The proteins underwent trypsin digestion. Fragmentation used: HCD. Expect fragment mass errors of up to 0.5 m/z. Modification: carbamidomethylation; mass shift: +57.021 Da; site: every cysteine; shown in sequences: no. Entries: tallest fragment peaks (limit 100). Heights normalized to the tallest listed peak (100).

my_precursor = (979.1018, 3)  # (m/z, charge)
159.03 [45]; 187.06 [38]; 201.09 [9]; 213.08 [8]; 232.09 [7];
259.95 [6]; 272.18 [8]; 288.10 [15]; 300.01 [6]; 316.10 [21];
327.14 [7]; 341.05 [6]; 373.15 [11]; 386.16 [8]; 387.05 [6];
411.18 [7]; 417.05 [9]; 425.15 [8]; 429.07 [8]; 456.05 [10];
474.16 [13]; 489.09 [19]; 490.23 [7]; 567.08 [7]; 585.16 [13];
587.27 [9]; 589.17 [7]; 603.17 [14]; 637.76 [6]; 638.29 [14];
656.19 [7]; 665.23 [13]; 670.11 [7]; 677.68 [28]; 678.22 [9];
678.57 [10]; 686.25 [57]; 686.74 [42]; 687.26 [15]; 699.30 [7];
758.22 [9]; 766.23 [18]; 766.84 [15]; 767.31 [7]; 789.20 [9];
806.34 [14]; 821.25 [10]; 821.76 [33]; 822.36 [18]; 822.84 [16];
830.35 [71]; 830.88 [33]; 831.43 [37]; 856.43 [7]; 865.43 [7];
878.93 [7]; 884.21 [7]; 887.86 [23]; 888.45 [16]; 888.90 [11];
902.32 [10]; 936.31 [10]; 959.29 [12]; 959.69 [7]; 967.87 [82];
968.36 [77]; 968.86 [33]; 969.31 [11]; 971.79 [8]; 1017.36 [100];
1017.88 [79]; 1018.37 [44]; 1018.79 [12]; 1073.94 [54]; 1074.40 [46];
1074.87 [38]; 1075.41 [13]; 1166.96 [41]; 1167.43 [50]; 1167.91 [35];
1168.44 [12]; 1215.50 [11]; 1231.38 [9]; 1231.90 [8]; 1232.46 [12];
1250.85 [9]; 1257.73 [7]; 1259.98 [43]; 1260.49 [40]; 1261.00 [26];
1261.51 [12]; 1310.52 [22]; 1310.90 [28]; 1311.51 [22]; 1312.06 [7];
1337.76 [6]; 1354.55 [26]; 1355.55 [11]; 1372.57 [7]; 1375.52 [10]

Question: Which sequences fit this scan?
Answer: DAETGEWLVCDQCPPGTFVQRPCGR (0.99)

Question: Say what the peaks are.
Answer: 232.09 = y2; 489.09 = y4; 637.76 = y11^2+; 686.25 = y12^2+; 766.23 = y13^2+; 830.35 = y14^2+; 887.86 = y15^2+; 967.87 = y16^2+; 1017.36 = y17^2+; 1073.94 = y18^2+; 1167.43 = y19^2+; 1231.90 = y20^2+; 1259.98 = y21^2+; 1310.90 = y22^2+; 1375.52 = y23^2+; 187.06 = b2; 316.10 = b3; 417.05 = b4; 474.16 = b5; 603.17 = b6; 789.20 = b7; 902.32 = b8; 1257.73 = y11-17; 878.93 = y15-18^2+; 585.16 = b6-18; 288.10 = a3; 159.03 = W immonium; 490.23 = y4 isotope